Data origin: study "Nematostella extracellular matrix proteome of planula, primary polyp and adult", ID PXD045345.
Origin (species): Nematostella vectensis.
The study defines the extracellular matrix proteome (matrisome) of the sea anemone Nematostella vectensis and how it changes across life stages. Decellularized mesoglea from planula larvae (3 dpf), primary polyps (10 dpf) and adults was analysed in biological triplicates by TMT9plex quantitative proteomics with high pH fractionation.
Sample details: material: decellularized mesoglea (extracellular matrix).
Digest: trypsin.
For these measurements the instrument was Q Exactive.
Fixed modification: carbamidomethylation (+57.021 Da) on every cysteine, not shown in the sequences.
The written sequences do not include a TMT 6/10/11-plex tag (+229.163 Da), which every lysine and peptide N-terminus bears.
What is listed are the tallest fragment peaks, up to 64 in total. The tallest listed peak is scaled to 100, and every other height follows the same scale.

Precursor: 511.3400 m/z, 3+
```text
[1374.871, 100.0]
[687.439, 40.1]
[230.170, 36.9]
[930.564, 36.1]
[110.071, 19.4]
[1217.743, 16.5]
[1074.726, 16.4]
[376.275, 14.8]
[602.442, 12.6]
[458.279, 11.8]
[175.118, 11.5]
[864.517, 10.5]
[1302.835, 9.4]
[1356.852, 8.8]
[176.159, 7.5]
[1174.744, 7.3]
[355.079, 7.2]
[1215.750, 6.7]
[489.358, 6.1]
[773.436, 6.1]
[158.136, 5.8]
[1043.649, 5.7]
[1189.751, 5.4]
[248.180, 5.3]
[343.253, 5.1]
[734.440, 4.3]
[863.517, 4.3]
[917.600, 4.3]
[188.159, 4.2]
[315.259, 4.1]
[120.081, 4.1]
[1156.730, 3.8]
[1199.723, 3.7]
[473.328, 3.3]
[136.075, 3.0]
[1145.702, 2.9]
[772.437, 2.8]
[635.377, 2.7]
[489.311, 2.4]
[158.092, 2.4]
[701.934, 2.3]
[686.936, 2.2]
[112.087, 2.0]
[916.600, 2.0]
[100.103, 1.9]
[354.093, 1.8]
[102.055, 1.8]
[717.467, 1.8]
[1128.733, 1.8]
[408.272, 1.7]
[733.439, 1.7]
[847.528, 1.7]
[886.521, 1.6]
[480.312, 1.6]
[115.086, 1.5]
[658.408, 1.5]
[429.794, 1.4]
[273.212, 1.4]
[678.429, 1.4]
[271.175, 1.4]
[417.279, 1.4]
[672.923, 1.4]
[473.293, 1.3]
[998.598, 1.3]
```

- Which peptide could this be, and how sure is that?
  LDKDILK (prob. 99%)

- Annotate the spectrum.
  y1	376.275
y2	489.358
y3	602.442
y4	717.467
y5	1074.726
y6	1189.751
b1	343.253
b2	458.279
b3 2+	408.272
b4	930.564
b5	1043.649
b6	1156.730
a1	315.259
a6	1128.733
tag ion	230.170

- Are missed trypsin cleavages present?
  The sequence shows 1: after K3.

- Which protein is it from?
  Tetraspanin (NEMVEDRAFT_v1g237037, A7S901), residues 115 to 121.

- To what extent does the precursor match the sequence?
  With a calculated m/z of 511.3391, the error comes to +1.8 ppm.